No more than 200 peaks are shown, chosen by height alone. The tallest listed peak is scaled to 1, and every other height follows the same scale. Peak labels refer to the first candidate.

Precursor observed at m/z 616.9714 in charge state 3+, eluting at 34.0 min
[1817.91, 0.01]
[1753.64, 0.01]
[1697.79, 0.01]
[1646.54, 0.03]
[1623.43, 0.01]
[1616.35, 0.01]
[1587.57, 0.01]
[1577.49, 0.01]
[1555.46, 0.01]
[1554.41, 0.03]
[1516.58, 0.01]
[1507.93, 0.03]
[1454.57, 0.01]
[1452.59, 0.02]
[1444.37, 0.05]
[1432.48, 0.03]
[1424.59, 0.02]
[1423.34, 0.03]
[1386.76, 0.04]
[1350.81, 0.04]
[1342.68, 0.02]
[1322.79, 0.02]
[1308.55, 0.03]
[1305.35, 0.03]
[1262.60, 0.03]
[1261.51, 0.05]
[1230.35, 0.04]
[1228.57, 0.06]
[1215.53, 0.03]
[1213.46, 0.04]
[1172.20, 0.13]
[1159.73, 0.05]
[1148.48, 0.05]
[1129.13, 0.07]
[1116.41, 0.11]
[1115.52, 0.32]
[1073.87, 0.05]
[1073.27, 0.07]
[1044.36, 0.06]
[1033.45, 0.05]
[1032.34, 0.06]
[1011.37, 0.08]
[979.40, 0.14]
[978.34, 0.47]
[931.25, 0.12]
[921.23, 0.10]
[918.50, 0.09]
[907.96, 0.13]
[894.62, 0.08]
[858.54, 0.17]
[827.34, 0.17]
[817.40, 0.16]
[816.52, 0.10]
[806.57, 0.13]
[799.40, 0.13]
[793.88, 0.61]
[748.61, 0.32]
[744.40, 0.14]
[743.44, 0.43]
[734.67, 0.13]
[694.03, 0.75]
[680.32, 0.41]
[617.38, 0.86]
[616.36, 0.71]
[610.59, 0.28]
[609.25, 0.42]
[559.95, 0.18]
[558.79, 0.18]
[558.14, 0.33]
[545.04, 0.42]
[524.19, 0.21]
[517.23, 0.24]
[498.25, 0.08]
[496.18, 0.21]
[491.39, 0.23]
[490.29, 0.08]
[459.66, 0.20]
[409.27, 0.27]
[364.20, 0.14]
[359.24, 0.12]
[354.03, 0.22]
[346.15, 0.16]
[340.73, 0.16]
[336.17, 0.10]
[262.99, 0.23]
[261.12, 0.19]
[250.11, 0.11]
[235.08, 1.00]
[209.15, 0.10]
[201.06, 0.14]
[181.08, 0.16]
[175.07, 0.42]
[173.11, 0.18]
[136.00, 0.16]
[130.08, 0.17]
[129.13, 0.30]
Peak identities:
Y immonium: 136.00
y1: 175.07
y6++: 340.73
b3: 354.03
y3: 359.24
y7++: 409.27
y8++: 459.66
y4: 496.18
y9++ or b4: 517.23
y14+++: 545.04
y5: 609.25
y6: 680.32
y13++: 748.61
y7-H2O: 799.40
y7: 817.40
y8: 918.50
b8: 931.25
b9: 1032.34
y10: 1148.48
y11: 1261.51
y11 isotope: 1262.60
Peptide matches:
  TDHYALDDTHALHLAR	99%
Chemical formula: C80H121N25O26
Calculated monoisotopic mass: 1847.8915 Da
Mass error: +0.5 ppm
Share of listed intensity explained: 27%
Bonds covered: 11 of 15
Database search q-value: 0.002
Neutral mass: 1847.892 Da
Stretches of unproven order: T1-D2, Y4-A5, L14-A15

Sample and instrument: Sample species: Xenopus laevis. Recorded for this sample: material: egg extract; extract: biotinylated H3.3 N-terminal tail peptide pull-down, streptavidin beads. Cleavage enzyme: trypsin. Instrument: Orbitrap Fusion (fragmentation by HCD). Fragment masses are of low resolution, good to about 0.5 m/z.